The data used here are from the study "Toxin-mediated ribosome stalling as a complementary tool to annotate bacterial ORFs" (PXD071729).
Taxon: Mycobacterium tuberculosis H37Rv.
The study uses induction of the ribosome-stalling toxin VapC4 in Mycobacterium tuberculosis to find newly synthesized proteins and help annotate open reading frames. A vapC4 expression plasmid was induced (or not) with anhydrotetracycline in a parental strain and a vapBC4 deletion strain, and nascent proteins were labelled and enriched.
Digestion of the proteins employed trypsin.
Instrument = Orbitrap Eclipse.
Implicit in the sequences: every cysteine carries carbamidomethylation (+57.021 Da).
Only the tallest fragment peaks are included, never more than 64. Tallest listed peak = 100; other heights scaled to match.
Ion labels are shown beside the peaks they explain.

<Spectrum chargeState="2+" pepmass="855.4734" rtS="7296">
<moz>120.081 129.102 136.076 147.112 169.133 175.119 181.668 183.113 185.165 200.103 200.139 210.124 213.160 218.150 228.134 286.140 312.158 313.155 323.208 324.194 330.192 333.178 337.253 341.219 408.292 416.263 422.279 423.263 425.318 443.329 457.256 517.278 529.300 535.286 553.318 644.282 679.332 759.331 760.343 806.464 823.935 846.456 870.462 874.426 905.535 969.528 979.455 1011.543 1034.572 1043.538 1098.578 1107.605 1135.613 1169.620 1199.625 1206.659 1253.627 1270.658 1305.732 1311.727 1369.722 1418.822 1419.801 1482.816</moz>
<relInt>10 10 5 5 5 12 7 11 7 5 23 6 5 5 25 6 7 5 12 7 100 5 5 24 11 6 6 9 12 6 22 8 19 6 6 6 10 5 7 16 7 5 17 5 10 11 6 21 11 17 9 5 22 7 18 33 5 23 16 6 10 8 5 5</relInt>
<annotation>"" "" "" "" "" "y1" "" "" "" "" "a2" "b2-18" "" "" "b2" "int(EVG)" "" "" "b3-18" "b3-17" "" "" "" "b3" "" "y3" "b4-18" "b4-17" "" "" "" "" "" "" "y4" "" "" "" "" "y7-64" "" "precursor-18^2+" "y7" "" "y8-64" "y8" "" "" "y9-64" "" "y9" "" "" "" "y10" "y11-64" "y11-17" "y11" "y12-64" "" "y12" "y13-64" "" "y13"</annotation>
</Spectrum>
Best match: QVLVATEVGM(ox)LHQLR
How sure: 99%
Modified residues: oxidation on M10 | Explained intensity: 45% | Cleavages seen: 10 of 14 | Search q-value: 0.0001 | Precursor neutral mass: 1708.932 Da | Order not fixed by the main ion series: Q1-V2, G9-L11, Q13-L14